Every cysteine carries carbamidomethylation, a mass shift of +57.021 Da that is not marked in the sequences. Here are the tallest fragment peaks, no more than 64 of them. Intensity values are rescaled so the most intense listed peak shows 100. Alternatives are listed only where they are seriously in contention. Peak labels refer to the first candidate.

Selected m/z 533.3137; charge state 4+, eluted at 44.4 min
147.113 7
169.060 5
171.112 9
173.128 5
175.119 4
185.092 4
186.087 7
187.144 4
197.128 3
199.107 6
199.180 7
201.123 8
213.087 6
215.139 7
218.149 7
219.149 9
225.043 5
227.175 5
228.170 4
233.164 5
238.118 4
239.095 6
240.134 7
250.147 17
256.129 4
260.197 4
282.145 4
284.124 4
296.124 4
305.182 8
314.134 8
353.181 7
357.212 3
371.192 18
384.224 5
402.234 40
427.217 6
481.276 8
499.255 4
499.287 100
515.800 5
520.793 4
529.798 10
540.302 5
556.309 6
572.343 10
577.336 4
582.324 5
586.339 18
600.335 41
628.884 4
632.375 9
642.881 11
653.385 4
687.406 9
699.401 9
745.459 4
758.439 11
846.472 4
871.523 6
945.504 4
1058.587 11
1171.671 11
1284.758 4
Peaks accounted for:
147.113	y1 +K
218.149	y2 +A
305.182	y3 +S
402.234	y4 +P
499.287	y5 +P
250.147	y5 2+
600.335	y6 +T
699.401	y7 +V
846.472	y8 +F
228.170	b2 +VK
357.212	b3 +E
632.375	b5 +KF
945.504	b8 +PDT
1058.587	b9 +L
529.798	b9 2+
1171.671	b10 +L
586.339	b10 2+
1284.758	b11 +L
642.881	b11 2+
201.123	y2-NH3
384.224	y4-H2O
481.276	y5-H2O
582.324	y6-H2O
520.793	b9-H2O 2+
577.336	b10-H2O 2+
171.112	TP-CO internal
185.092	PS internal
187.144	TL-CO internal
197.128	TL-H2O internal
199.107	TP internal
199.180	LL-CO internal
213.087	PD internal
215.139	TL internal
227.175	LL internal
238.118	PSA-H2O internal
256.129	PSA internal
282.145	PPS internal
296.124	PDT-H2O internal
314.134	PDT internal
353.181	PPSA internal
427.217	PDTL internal
540.302	PDTLL internal
653.385	PDTLLL internal
Best match: VKEKFPDTLLLFVTPPSAK (confidence 0.99)
Explained intensity: 77%
Bond coverage: 14 of 18
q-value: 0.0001

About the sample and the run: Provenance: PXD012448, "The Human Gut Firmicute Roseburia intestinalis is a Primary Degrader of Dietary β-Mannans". organism=Roseburia intestinalis L1-82. Conditions of this sample: strain: L1-82; genome: PRJNA30005; medium: YCFA with 0.5% glucose; time: mid-exponential phase. The proteins underwent trypsin digestion. Mass spectrometer Q Exactive, fragmentation HCD.